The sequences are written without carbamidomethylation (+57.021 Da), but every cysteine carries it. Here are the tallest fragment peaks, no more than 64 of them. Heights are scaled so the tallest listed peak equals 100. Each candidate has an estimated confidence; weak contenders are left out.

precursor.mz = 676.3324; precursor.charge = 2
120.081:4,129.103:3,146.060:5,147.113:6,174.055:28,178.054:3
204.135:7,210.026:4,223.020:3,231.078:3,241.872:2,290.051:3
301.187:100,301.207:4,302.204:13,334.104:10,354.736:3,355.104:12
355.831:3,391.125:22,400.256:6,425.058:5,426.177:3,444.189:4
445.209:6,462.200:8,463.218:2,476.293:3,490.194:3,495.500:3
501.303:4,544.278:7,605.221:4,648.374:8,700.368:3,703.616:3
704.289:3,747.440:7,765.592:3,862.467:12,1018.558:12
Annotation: 147.11 y1 +K, 204.14 y2 +G, 301.19 y3 +P, 400.26 y4 +V, 501.30 y5 +T, 648.37 y6 +F, 747.44 y7 +V, 862.47 y8 +D, 1018.56 y10 +GV, 334.10 b2 +DW[Dioxidation], 391.13 b3 +G, 490.19 b4 +V, 605.22 b5 +D, 704.29 b6 +V, 129.10 y1-18, 462.20 a4, 463.22 DVFT internal, 120.08 imm. F
Best hit: DW[Dioxidation]GVDVFTVPGK (probable)
Modified residues: dioxidation on W2
Formula: C62H90N14O20
Calculated monoisotopic mass: 1350.6456 Da
Precursor mass error: +3.4 ppm
Intensity explained: 64%
Backbone bonds with an ion: 10 of 11
From protein: Bifunctional ligase/repressor BirA (birA, P06709)
Location: 45-56
Species: Escherichia coli
Order not shown by the fragments: D1-W2

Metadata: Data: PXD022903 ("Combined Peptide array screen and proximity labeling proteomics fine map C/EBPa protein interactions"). The sample was prepared from Homo sapiens. The sample: strain: NB4; material: cells; genotype: BirA* ligase only (control); extract: neutravidin pulldown of biotinylated proteins; method: BioID, label-free DDA, Q Exactive HF-X. The digest was prepared with trypsin. Fragmentation technique: HCD.